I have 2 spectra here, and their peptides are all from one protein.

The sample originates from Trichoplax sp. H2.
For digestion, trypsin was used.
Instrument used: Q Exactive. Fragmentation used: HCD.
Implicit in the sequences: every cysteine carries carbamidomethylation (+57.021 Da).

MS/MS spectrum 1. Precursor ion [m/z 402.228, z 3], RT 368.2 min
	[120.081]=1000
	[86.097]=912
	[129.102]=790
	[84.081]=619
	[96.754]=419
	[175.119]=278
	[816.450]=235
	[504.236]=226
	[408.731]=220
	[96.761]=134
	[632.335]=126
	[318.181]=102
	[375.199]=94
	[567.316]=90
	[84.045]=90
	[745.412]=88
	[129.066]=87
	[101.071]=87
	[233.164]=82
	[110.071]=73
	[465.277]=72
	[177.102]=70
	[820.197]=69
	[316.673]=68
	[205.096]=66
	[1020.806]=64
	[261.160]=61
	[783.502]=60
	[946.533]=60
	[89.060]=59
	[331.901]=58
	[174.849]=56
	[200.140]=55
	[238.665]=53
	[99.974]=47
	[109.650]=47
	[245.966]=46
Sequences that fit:
1. AGFLALKEAER, 99%
Annotated peaks: 84.045 is immonium E-H2O | 84.081 is immonium K-NH3 | 86.097 is immonium L/I | 101.071 is a2 | 120.081 is immonium F | 129.066 is b2 | 175.119 is y1 | 177.102 is GF-CO internal | 205.096 is GF internal | 233.164 is FL-CO internal | 261.160 is FL internal | 316.673 is y5²⁺ | 318.181 is GFL internal | 375.199 is y3 | 408.731 is y7²⁺ | 465.277 is y8²⁺ | 504.236 is y4 | 567.316 is y10²⁺ | 632.335 is y5 | 745.412 is y6 | 816.450 is y7

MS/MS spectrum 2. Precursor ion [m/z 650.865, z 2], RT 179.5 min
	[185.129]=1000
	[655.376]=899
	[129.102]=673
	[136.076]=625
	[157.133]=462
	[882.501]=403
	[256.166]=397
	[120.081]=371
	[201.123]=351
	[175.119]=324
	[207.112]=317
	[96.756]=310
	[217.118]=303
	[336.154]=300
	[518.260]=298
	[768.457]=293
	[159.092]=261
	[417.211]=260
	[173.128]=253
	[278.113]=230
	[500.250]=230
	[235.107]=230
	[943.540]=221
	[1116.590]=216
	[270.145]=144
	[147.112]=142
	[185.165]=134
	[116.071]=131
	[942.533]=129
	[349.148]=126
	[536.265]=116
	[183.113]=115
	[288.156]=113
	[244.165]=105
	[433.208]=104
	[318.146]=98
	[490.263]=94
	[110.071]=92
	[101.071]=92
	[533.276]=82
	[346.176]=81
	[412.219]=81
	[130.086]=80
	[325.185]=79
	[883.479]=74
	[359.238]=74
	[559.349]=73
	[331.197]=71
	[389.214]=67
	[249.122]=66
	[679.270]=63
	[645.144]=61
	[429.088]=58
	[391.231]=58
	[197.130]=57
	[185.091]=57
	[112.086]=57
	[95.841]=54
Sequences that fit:
1. IAAYNLPLNSPK, 99%
Annotated peaks: 129.102 is y1-H2O | 130.086 is y1-NH3 | 136.076 is immonium Y | 147.112 is y1 | 157.133 is a2 | 185.129 is b2 | 244.165 is y2 | 256.166 is b3 | 325.185 is NLP internal | 331.197 is y3 | 349.148 is AYN internal | 412.219 is PLNS internal | 533.276 is b5 | 655.376 is y6 | 768.457 is y7 | 882.501 is y8 | 1116.590 is y10

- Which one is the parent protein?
  Protein transport protein Sec24C (TRIADDRAFT_29202, B3S4Q3, Trichoplax adhaerens).

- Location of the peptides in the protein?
  AGFLALKEAER (537-547), IAAYNLPLNSPK (772-783).

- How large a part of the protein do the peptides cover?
  Sequence coverage: 23/1011 residues, 2%.